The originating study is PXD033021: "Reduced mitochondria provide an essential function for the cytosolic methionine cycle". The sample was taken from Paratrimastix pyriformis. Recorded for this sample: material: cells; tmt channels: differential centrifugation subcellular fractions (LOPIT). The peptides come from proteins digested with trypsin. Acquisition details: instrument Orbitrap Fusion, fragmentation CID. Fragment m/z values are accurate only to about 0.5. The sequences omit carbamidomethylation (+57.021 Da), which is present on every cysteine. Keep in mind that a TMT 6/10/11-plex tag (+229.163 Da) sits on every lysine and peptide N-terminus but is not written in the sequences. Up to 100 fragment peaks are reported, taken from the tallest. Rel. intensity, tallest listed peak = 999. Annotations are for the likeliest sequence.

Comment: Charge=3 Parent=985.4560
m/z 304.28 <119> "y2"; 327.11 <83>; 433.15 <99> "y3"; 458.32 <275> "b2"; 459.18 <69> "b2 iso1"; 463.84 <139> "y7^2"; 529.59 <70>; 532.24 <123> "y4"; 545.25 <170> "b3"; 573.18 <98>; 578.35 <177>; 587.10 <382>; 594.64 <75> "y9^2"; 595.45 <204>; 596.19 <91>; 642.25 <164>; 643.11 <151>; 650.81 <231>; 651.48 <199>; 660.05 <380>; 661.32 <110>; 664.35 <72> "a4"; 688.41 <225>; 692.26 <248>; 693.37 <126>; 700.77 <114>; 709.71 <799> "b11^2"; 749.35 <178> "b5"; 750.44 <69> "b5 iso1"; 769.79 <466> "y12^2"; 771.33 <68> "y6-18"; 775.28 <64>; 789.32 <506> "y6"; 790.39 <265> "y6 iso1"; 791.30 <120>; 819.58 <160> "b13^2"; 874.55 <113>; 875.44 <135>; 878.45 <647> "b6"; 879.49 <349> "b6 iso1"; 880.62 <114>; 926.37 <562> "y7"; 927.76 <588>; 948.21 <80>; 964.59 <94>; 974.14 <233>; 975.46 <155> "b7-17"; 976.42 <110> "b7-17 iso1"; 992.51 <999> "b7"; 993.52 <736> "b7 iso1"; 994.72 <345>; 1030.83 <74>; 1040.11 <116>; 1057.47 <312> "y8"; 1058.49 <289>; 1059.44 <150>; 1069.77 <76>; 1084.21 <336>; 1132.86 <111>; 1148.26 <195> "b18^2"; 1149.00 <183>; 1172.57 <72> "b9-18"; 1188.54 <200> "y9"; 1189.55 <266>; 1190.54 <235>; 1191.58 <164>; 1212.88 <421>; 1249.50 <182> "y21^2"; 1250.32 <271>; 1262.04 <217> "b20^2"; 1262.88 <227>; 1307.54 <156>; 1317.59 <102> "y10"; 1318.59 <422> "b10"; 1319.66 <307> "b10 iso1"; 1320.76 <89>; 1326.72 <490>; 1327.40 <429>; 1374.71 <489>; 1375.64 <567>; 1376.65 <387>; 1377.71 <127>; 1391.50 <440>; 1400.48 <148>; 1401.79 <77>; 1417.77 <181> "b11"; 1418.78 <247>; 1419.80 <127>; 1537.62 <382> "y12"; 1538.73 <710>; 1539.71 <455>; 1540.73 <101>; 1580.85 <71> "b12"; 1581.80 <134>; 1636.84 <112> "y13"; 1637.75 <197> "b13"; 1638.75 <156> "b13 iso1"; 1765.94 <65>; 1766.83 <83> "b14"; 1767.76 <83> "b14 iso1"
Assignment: IDSFGENPTQVYGEMMHEQVEER
Probability: 0.99
Modifications: only the fixed ones | Formula: C123[13C]4H193N32[15N]O44S2 | Calculated mass: 2953.3425 Da | Intensity explained: 44% | Protein match: Nucleolar protein 56 (PAPYR_10545, A0ABQ8UBD6) | Location: 1197-1219 | Observed mass: 2953.346 Da